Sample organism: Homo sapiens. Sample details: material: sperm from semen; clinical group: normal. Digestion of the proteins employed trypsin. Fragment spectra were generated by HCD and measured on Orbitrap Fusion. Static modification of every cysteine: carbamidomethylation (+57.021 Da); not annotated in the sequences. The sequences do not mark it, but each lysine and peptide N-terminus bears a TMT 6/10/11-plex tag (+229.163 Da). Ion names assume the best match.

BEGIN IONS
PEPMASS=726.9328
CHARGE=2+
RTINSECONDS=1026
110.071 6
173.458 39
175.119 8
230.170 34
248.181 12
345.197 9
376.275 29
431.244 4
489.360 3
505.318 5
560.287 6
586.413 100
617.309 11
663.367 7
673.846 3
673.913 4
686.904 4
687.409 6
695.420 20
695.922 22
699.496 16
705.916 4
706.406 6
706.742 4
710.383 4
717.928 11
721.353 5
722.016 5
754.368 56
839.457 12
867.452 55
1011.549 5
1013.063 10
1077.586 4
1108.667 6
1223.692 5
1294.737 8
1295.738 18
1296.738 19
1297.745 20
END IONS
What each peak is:
| m/z | ion |
|---|---|
| 110.071 | Imm-H |
| 230.170 | tag ion |
| 345.197 | b1 |
| 376.275 | y1 |
| 431.244 | a3 |
| 489.360 | y2 |
| 560.287 | b4 |
| 586.413 | y3 |
| 617.309 | b5 |
| 699.496 | y4 |
| 717.928 | parent-H2O^2 |
| 754.368 | b6 |
| 839.457 | a7 |
| 867.452 | b7 |
| 1077.586 | b9 |
| 1108.667 | y9 |
Rank 1: DGGTGHIPLK (very high, 99%)
Modifications: only the fixed ones
Formula: C59[13C]8H111N15[15N]2O18
Theoretical neutral mass: 1451.8502 Da
Mass error: +0.6 ppm
Explained intensity: 60%
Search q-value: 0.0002
Source protein: SPRY domain-containing protein 7 (SPRYD7, Q5W111)
Protein's organism: Homo sapiens
Observed mass: 1451.851 Da